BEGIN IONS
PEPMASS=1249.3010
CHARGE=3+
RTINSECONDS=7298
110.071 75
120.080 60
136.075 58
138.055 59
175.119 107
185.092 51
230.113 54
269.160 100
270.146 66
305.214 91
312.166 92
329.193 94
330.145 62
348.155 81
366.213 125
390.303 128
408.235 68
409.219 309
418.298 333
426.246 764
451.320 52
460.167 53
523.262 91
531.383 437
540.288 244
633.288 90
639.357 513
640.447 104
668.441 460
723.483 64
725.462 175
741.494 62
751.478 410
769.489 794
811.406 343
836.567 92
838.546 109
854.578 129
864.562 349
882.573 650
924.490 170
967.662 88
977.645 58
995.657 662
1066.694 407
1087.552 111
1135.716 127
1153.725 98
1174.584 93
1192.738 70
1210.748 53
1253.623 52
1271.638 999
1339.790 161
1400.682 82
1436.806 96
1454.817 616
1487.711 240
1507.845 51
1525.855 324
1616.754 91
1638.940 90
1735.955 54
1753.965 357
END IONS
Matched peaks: 175.119 y1 +R, 329.193 y3 +PG, 426.246 y4 +P, 540.288 y5 +N, 639.357 y6 +V, 811.406 y8 +GD, 924.490 y9 +I, 1087.552 y10 +Y, 1174.584 y11 +S, 1271.638 y12 +P, 1400.682 y13 +E, 1487.711 y14 +S, 1616.754 y15 +E, 418.298 b1 +(tmtpro)-I, 531.383 b2 +L, 668.441 b3 +H, 769.489 b4 +T, 882.573 b5 +L, 995.657 b6 +L, 1066.694 b7 +A, 1153.725 b8 +S, 1210.748 b9 +G, 1339.790 b10 +E, 1454.817 b11 +D, 1525.855 b12 +A, 1638.940 b13 +L, 1753.965 b14 +D, 312.166 y3-NH3, 408.235 y4-H2O, 409.219 y4-NH3, 523.262 y5-NH3, 1253.623 y12-H2O, 751.478 b4-H2O, 864.562 b5-H2O, 977.645 b6-H2O, 1135.716 b8-H2O, 1192.738 b9-H2O, 1436.806 b11-H2O, 1507.845 b12-H2O, 1735.955 b14-H2O, 390.303 a1, 640.447 a3, 741.494 a4, 854.578 a5, 967.662 a6, 185.092 int(PS), 230.113 int(TQ), 330.145 int(PSY-H2O), 348.155 int(PSY), 633.288 int(PSYIGD), 110.071 immonium H, 120.080 immonium F, 136.075 immonium Y, 305.214 intact tag
Plausible peptides:
* (tmtpro)-ILHTLLASGEDALDFTQESEPSYIGDVNPPGR (99%)
Mods: a TMTpro tag on the N-terminus | Formula: C159[13C]7H258N40[15N]2O56 | Mass error: +0.1 ppm | Matched intensity: 93% | Bonds covered: 27 of 31 | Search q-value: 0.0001 | Source protein: Nuclear pore complex protein Nup93 (Nup93, Q8BJ71) | Species: Mus musculus | Observed mass: 3744.881 Da

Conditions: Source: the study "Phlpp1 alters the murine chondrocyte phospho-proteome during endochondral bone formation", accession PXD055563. Species: Mus musculus. Sample conditions: material: chondrocytes; extract: total protein (unenriched); fraction: 08. Enzymatic digestion was performed using trypsin. Spectra from Orbitrap Fusion Lumos.